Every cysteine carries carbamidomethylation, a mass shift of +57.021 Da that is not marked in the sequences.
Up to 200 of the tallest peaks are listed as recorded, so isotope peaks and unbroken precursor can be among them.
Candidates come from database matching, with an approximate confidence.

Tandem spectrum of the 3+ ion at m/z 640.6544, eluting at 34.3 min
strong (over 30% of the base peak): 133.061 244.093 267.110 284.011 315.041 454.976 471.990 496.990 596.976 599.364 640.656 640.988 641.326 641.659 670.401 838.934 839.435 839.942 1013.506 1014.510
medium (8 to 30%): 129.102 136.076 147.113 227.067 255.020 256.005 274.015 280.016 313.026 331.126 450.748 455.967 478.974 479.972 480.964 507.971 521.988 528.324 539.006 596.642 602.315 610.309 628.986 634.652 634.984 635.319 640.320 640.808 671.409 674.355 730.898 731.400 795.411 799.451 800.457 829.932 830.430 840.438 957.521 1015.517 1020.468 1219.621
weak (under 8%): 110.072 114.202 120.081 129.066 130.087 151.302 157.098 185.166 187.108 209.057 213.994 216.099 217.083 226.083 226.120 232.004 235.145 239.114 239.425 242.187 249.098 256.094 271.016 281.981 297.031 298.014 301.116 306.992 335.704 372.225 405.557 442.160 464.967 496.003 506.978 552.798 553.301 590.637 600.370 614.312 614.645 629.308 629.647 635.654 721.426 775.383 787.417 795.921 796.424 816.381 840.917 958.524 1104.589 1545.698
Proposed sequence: N(+0.98)QSELKDFGTEAARPQK [moderate] or NQ(+0.98)SELKDFGTEAARPQK [very low]
Protein match: Sclerostin (SOST, Q9BQB4)
Protein positions: 175-191
Observed mass: 1918.941 Da
Identified fragments, taking the likeliest candidate:
- imm(F), 120.081
- y1-H2O, 129.102
- y1-NH3, 130.087
- y1, 147.113
- a2, 216.099
- int SE, 217.083
- b2-H2O, 226.083
- int PQ, 226.120
- b2-NH3, 227.067
- int LK, 242.187
- b2, 244.093
- b3, 331.126
- y6(2+), 335.704
- y3, 372.225
- b4-H2O, 442.160
- y8(2+), 450.748
- y4, 528.324
- y10(2+), 552.798
- y10(2+) iso1, 553.301
- y5, 599.364
- y5 iso1, 600.370
- y16(3+), 602.315
- y11(2+), 610.309
- parent-H2O(3+), 634.652
- parent-H2O(3+) iso1, 634.984
- parent-H2O(3+) iso2, 635.319
- parent-H2O(3+) iso3, 635.654
- parent(3+), 640.656
- parent(3+) iso1, 640.988
- parent(3+) iso2, 641.326
- parent(3+) iso3, 641.659
- y6, 670.401
- y6 iso1, 671.409
- y12(2+), 674.355
- y13(2+), 730.898
- y13(2+) iso1, 731.400
- y14(2+), 795.411
- y7, 799.451
- y7 iso1, 800.457
- b7, 816.381
- y15-H2O(2+), 829.932
- y15-NH3(2+), 830.430
- y15(2+), 838.934
- y15(2+) iso1, 839.435
- y15(2+) iso2, 839.942
- y15(2+) iso3, 840.438
- y9, 957.521
- y9 iso1, 958.524
- b9, 1020.468
- y10, 1104.589
- y11, 1219.621

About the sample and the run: The sample material stems from Homo sapiens. The fragmentation method was HCD.